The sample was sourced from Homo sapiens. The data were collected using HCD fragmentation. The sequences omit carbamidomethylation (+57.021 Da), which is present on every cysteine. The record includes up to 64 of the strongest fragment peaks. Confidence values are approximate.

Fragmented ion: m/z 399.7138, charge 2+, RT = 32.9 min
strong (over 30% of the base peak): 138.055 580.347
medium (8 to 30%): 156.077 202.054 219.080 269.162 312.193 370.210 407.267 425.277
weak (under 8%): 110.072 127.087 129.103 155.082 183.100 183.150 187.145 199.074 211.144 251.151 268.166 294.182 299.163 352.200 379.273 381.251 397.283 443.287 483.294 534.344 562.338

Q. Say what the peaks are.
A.
- 156.077: y1 +H
- 269.162: y2 +L
- 370.210: y3 +T
- 483.294: y4 +I
- 580.347: y5 +P
- 219.080: b2 +AM(+15.99)
- 251.151: y2-H2O
- 352.200: y3-H2O
- 562.338: y5-H2O
- 155.082: b2-CH4SO
- 183.150: int. PI-CO
- 211.144: int. PI
- 294.182: int. PIT-H2O
- 312.193: int. PIT
- 425.277: int. PITL
- 110.072: H immonium

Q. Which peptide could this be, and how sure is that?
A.
#1 AM(+15.99)PITLH [99%]

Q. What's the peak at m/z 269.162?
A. It is y2 at m/z 269.162: the last 2 residues (LH), charge 1+.

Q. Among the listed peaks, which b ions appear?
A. b2.

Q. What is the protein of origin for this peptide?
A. Transcription elongation factor A protein 2 (TCEA2, Q15560), residues 36 to 42.

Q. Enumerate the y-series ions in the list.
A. y1, y2, y3, y4 and y5.